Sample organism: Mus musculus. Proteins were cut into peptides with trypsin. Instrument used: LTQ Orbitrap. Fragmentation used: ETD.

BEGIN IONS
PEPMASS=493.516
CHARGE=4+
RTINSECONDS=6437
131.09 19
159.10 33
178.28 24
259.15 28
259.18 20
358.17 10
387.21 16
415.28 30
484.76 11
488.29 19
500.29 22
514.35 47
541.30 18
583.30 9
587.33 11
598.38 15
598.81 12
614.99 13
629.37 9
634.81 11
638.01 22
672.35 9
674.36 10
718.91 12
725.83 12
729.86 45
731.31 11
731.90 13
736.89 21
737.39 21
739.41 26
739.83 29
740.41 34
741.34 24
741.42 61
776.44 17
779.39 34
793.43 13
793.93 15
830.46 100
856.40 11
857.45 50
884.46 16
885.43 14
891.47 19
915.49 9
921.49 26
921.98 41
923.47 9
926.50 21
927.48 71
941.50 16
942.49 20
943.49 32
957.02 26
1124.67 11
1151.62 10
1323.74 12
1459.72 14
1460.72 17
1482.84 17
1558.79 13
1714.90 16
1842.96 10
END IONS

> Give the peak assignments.
131.09 [z1], 259.15 [z2], 387.21 [z3], 500.29 [z4], 587.33 [z5], 484.76 [z8(2+)], 541.30 [z9(2+)], 598.81 [z10(2+)], 672.35 [z11(2+)], 729.86 [z12(2+)], 779.39 [z13(2+)], 259.18 [c2], 415.28 [c3], 514.35 [c4], 629.37 [c5], 776.44 [c6], 891.47 [c7], 1151.62 [c9], 736.89 [c12(2+)], 793.43 [c13(2+)], 857.45 [c14(2+)], 921.49 [c15(2+)], 1459.72 [z12+H], 1558.79 [z13+H], 1714.90 [z14+H], 737.39 [c12(2+) iso1], 793.93 [c13(2+) iso1], 921.98 [c15(2+) iso1], 1460.72 [z12+H iso1]

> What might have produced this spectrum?
1. IQRVDFDIFHPSLQQK - firm, 99%

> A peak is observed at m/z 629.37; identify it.
m/z 629.37 corresponds to c5, i.e. the first 5 residues (IQRVD), charge 1+.

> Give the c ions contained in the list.
c2, c3, c4, c5, c6, c7, c9, c12, c13, c14 and c15.